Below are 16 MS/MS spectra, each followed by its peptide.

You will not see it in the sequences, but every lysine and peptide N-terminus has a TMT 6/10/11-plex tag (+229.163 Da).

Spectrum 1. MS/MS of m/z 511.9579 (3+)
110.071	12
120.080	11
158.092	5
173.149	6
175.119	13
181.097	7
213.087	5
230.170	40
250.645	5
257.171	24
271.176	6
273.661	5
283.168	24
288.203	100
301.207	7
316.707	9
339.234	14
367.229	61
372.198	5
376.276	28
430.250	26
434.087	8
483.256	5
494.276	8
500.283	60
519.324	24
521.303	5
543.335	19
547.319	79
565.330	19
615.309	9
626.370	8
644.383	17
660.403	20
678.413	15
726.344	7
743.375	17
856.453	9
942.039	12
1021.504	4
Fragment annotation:
y1 +R	175.119
y2 +L	288.203
y4 +PD	500.283
y4++	250.645
y5 +D	615.309
y6 +Q	743.375
y7 +L	856.453
b1 +H	367.229
b3 +PT	565.330
b3++	283.168
b4 +L	678.413
y1-NH3	158.092
y2-NH3	271.176
y4-NH3	483.256
y6-NH3	726.344
b3-H2O	547.319
b4-H2O	660.403
a1	339.234
internal DP	213.087
imm(H)	110.071
whole tag	230.170
Peptide: HPTLLQDPDLR
Confidence: very high, 99%
Alternatives: n/a
Share of listed intensity explained: 69%

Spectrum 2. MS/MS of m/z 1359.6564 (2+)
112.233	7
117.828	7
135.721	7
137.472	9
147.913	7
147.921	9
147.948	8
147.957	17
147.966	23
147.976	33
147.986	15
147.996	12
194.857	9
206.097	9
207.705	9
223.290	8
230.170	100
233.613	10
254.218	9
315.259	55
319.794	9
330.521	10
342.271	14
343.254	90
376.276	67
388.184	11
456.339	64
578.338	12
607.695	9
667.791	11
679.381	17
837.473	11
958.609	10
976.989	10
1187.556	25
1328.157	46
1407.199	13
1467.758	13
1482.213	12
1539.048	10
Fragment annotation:
y1 +K	376.276
y3 +SD	578.338
y4 +T	679.381
y8	1187.556
b1 +I	343.254
b2 +L	456.339
b12-CH4SO	1467.758
a1	315.259
whole tag	230.170
Peptide: ILPM[Oxidation]SDSLGEQDYESETSDK
Confidence: high, 90%
Alternatives: n/a
Share of listed intensity explained: 54%

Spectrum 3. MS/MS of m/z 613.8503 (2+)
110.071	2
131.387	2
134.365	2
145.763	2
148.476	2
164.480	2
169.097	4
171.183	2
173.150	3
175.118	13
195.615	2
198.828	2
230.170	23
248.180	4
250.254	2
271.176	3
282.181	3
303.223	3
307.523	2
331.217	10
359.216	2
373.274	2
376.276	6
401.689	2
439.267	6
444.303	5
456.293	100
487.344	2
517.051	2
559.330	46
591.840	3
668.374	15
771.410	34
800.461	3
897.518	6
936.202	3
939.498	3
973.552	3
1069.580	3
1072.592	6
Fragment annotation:
y1 +R	175.118
y4 +PAI	456.293
y6 +PD	668.374
b1 +T	331.217
b2 +L	444.303
b3 +D	559.330
b5 +PD	771.410
b7 +PA	939.498
y2-NH3	271.176
y4-NH3	439.267
a1	303.223
internal PA	169.097
internal PAI	282.181
whole tag	230.170
Peptide: TLDPDPAIR
Confidence: very high, 99%
Alternatives: n/a
Share of listed intensity explained: 78%

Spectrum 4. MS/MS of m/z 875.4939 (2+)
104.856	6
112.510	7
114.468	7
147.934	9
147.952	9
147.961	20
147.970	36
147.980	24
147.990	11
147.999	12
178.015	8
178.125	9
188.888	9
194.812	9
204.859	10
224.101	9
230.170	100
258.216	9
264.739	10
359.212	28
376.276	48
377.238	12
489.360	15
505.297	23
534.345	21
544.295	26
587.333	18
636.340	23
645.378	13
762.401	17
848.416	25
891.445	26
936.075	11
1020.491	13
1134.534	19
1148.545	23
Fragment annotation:
y1 +K	376.276
y2 +L	489.360
b1 +E	359.212
b3 +AN	544.295
b5 +AF	762.401
b6 +E	891.445
b7 +E	1020.491
b8 +Q	1148.545
whole tag	230.170
Peptide: EANAFEEQLLK
Confidence: very high, 99%
Alternatives: n/a
Share of listed intensity explained: 44%

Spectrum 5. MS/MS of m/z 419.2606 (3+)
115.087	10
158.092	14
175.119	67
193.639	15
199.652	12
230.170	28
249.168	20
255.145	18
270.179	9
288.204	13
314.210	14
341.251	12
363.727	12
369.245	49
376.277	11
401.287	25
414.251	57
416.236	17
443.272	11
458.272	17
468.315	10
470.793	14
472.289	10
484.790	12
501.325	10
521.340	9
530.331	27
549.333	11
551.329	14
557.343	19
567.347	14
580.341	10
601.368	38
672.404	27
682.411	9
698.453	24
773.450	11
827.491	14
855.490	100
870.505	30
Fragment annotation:
y1 +R	175.119
y2 +L	288.204
y3 +L	401.287
y4 +E	530.331
y5 +A	601.368
y6 +A	672.404
y7 +T	773.450
y8 +P	870.505
b1++ +R	193.639
b5++	363.727
b6 +E	855.490
b7++ +L	484.790
y1-NH3	158.092
b3-NH3	567.347
a6	827.491
whole tag	230.170
Peptide: RPTAAELLR
Confidence: very high, 99%
Alternatives: n/a
Share of listed intensity explained: 53%

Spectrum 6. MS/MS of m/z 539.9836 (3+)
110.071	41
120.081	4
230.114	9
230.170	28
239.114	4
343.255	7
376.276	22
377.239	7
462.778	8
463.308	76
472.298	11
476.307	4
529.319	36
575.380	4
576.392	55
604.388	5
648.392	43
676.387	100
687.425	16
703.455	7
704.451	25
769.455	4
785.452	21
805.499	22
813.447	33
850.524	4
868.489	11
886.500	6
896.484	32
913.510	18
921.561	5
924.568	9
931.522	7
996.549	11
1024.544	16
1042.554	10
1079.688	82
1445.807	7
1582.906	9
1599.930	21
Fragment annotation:
y1 +K	376.276
y2 +S	463.308
y3 +I	576.392
y4 +Q	704.451
y5 +T	805.499
b1 +L	343.255
b2 +E	472.298
b3 +G	529.319
b4 +F	676.387
b5 +H	813.447
b7 +TQ	1042.554
y4-NH3	687.425
y6-H2O++	462.778
b6-H2O	896.484
b7-H2O	1024.544
a4	648.392
a5	785.452
internal TQ	230.114
internal HT	239.114
imm(H)	110.071
imm(F)	120.081
whole tag	230.170
Peptide: LEGFHTQISK
Confidence: very high, 99%
Alternatives: n/a
Share of listed intensity explained: 74%

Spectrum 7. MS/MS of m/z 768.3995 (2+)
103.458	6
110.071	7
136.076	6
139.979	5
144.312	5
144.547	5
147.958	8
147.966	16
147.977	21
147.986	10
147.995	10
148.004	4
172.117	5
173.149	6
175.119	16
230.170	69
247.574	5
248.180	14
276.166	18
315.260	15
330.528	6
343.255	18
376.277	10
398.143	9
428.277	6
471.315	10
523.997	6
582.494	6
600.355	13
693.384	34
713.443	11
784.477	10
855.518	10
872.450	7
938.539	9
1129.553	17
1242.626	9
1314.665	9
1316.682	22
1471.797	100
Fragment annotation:
y1 +R	175.119
y2 +T	276.166
b1 +I	343.255
b2 +Q	471.315
b3 +E	600.355
b4 +L	713.443
b5 +A	784.477
b6 +A	855.518
y8-CH4SO	872.450
y10-CH4SO	1129.553
b9-H2O	1242.626
a1	315.260
whole tag	230.170
Peptide: IQELAAM[Oxidation]EETR
Confidence: very high, 99%
Alternatives: n/a
Share of listed intensity explained: 39%

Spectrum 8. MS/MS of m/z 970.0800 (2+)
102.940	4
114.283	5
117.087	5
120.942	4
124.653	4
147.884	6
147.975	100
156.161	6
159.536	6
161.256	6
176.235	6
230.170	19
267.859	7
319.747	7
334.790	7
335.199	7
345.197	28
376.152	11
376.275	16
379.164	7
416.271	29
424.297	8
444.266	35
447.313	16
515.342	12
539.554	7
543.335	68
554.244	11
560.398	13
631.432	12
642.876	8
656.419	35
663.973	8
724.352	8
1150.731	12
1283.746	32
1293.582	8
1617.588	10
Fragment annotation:
y1 +K	376.275
y2 +A	447.313
y3 +L	560.398
y4 +A	631.432
y10	1283.746
b1 +D	345.197
b2 +V	444.266
b3 +V	543.335
b4 +L	656.419
a2	416.271
a3	515.342
internal PPETE	554.244
whole tag	230.170
Peptide: DVVLPPETEVALAK
Confidence: very high, 99%
Alternatives: n/a
Share of listed intensity explained: 55%

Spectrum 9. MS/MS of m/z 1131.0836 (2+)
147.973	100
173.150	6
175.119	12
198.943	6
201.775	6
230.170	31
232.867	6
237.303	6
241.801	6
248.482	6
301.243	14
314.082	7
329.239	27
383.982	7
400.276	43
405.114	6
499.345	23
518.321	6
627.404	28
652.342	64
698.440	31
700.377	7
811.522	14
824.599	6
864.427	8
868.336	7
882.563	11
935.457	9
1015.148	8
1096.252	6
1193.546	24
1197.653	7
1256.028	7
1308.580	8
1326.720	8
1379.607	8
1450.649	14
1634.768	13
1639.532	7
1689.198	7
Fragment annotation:
y1 +R	175.119
y6	652.342
y8 +PD	864.427
y9 +A	935.457
y11 +EE	1193.546
y12 +D	1308.580
y13 +A	1379.607
y14 +A	1450.649
y16 +AI	1634.768
b1 +V	329.239
b2 +A	400.276
b3 +V	499.345
b4 +Q	627.404
b5 +A	698.440
b6 +I	811.522
b7 +A	882.563
b11	1326.720
a1	301.243
whole tag	230.170
Peptide: VAVQAIAADEEAPDYGSGIR
Confidence: very high, 99%
Alternatives: n/a
Share of listed intensity explained: 63%

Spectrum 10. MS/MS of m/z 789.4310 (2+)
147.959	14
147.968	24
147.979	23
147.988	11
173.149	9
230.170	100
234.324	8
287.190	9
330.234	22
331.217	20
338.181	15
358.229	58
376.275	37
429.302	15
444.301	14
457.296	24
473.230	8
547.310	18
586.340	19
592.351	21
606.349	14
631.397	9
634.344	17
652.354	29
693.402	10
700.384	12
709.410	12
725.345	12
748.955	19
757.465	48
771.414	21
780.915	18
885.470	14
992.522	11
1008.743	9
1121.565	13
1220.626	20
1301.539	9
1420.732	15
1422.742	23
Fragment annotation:
y1 +K	376.275
y3 +SE	592.351
y4 +T	693.402
y7 +NAN	992.522
y8 +E	1121.565
y9 +V	1220.626
b1 +Q	358.229
b2 +V	457.296
b3 +E	586.340
b4 +N	700.384
b5 +A	771.414
b6 +N	885.470
a1	330.234
a2	429.302
parent-NH3++	780.915
whole tag	230.170
Peptide: QVENANTSEK
Confidence: very high, 99%
Alternatives: n/a
Share of listed intensity explained: 52%

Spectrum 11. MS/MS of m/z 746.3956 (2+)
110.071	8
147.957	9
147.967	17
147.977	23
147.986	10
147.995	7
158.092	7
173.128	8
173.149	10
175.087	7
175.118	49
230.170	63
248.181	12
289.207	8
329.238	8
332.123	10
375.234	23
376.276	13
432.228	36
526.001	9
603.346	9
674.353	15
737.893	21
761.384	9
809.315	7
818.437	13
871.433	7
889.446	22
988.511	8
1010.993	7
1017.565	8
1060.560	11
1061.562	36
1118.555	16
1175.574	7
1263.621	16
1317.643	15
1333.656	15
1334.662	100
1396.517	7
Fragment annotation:
y1 +R	175.118
y3 +SL	375.234
y5 +VE	603.346
y7 +SQ	818.437
y9 +LE	1060.560
b2 +SD	432.228
b4 +LE	674.353
b5 +S	761.384
b6 +Q	889.446
b7 +V	988.511
y1-NH3	158.092
b6-H2O	871.433
a1	289.207
whole tag	230.170
Peptide: SDLESQVESLR
Confidence: very high, 99%
Alternatives: n/a
Share of listed intensity explained: 41%

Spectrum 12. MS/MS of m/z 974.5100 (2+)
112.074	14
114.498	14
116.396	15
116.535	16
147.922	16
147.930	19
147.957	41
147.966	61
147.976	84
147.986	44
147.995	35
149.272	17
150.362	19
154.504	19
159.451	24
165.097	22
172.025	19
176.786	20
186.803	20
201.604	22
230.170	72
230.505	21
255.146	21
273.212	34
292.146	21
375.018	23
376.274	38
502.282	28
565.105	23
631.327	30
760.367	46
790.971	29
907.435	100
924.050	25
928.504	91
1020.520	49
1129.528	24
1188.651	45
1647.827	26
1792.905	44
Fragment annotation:
y8	928.504
y10 +FI	1188.651
y14	1647.827
b3 +ANS	502.282
b4 +E	631.327
b5 +E	760.367
b6 +F	907.435
b7 +I	1020.520
y2-NH3	255.146
a1	273.212
whole tag	230.170
Peptide: ANSEEFIPIFANNPR
Confidence: high, 90%
Alternatives: n/a
Share of listed intensity explained: 41%

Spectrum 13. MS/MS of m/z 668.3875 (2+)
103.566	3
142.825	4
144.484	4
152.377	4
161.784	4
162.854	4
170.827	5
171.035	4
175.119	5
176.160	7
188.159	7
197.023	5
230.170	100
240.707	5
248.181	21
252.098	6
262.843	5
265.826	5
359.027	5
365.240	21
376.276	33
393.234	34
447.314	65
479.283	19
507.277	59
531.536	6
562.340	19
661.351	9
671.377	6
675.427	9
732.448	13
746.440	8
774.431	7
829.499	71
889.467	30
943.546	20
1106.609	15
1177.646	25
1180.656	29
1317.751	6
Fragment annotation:
y1 +K	376.276
y2 +A	447.314
y3 +D	562.340
y4 +L	675.427
y5 +G	732.448
y6 +P	829.499
y7 +N	943.546
b1 +Y	393.234
b2 +N	507.277
b4 +PG	661.351
b5 +L	774.431
b6 +D	889.467
a1	365.240
a2	479.283
a5	746.440
whole tag	230.170
Peptide: YNPGLDAK
Confidence: very high, 99%
Alternatives: n/a
Share of listed intensity explained: 73%

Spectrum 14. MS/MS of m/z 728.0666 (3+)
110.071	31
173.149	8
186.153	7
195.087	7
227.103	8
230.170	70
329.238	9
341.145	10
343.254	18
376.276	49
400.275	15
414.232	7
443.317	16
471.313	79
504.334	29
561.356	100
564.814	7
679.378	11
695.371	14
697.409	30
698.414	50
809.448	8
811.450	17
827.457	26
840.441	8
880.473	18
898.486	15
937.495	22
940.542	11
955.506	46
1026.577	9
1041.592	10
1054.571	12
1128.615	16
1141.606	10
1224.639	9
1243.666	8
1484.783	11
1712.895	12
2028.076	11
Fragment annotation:
y1 +K	376.276
y2 +Q	504.334
y3 +G	561.356
y4 +H	698.414
y5 +E	827.457
y5++	414.232
y6 +L	940.542
y7 +T	1041.592
y8 +S	1128.615
y8++	564.814
b1 +L	343.254
b2 +G	400.275
b3 +A	471.313
b5 +PE	697.409
b6 +N	811.450
b7 +S	898.486
b8 +G	955.506
b9 +V	1054.571
b10 +S	1141.606
b13 +TLE	1484.783
y5-H2O	809.448
b7-H2O	880.473
b8-H2O	937.495
b11-H2O	1224.639
a3	443.317
a9	1026.577
internal HG	195.087
internal PE	227.103
internal PEN	341.145
imm(H)	110.071
whole tag	230.170
Peptide: LGAPENSGVSTLEHGQK
Confidence: very high, 99%
Alternatives: n/a
Share of listed intensity explained: 90%

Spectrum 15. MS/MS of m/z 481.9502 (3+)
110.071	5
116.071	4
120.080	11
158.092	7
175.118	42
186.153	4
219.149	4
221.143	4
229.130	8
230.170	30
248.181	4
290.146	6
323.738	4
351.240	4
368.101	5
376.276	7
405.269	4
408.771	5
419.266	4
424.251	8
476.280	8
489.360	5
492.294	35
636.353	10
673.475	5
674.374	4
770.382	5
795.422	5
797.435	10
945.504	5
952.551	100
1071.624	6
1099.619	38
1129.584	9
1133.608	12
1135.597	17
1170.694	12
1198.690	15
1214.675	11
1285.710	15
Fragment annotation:
y1 +R	175.118
y4 +FVA	492.294
y6 +YD	770.382
b3++ +SKY	419.266
b4 +D	952.551
b5 +F	1099.619
b6 +V	1198.690
y1-NH3	158.092
y2-NH3	229.130
a5	1071.624
a6	1170.694
parent-NH3+++	476.280
internal KYD	636.353
imm(F)	120.080
whole tag	230.170
Peptide: SKYDFVAR
Confidence: very high, 98%
Alternatives: n/a
Share of listed intensity explained: 67%

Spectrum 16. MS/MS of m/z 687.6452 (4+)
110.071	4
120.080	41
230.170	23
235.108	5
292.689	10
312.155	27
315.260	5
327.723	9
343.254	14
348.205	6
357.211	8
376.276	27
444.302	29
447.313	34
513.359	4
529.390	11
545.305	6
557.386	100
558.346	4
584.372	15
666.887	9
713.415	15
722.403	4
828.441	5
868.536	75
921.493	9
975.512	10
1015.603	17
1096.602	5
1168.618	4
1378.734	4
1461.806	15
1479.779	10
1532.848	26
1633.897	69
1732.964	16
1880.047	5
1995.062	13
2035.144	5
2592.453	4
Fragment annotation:
y1 +K	376.276
y2 +A	447.313
y3 +H	584.372
y3++	292.689
y4 +E	713.415
y4++	357.211
y5 +D	828.441
y6 +F	975.512
y7++ +K	666.887
y8 +E	1461.806
y9 +A	1532.848
y10 +T	1633.897
y10+++	545.305
y11 +V	1732.964
y12 +F	1880.047
y13 +D	1995.062
b1 +I	343.254
b2 +T	444.302
b3 +L	557.386
b6 +PVD	868.536
b7 +F	1015.603
b14	2035.144
y4-H2O++	348.205
y8-H2O++	722.403
a1	315.260
a3	529.390
internal PVD	312.155
internal AEK	558.346
imm(H)	110.071
imm(F)	120.080
whole tag	230.170
Peptide: ITLPVDFVTAEKFDEHAK
Confidence: very high, 99%
Alternatives: n/a
Share of listed intensity explained: 92%

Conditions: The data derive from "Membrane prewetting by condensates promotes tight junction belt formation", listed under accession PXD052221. Sample: Canis lupus familiaris. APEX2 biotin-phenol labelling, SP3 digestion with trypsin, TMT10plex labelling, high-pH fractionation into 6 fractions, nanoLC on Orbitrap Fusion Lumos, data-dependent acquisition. Enzymatic digestion was performed using trypsin. Which instrument? Orbitrap Fusion Lumos.